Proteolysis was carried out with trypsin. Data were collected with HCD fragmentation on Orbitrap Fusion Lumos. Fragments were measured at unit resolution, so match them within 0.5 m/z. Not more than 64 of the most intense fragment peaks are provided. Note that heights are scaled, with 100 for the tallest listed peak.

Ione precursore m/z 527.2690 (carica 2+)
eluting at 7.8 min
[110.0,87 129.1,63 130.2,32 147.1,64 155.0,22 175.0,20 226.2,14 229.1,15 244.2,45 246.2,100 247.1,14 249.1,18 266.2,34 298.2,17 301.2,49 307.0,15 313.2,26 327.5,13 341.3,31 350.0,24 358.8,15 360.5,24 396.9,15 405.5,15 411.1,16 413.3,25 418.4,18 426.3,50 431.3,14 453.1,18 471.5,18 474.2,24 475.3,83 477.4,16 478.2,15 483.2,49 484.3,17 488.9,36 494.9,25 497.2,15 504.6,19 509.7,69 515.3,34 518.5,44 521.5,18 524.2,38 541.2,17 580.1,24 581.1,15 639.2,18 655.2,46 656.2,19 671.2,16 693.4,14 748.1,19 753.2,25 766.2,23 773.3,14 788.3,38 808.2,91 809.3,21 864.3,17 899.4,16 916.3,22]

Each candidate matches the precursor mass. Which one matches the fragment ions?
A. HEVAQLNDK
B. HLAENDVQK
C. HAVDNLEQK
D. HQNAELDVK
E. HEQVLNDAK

D; HQNAELDVK. Matched b and y ions per candidate: 4 for A, 4 for B, 2 for C, 10 for D and 4 for E.

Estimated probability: 99%
Ion assignments: y1 +K 147.1, y2 +V 246.2, y4 +LD 474.2, y7 +NAE 788.3, y8 +Q 916.3, b2 +HQ 266.2, b5 +NAE 580.1, b6 +L 693.4, b7 +D 808.2, y1-H2O 129.1, y8-NH3 899.4, b2-NH3 249.1, parent-H2O^2 518.5, b7 13C 809.3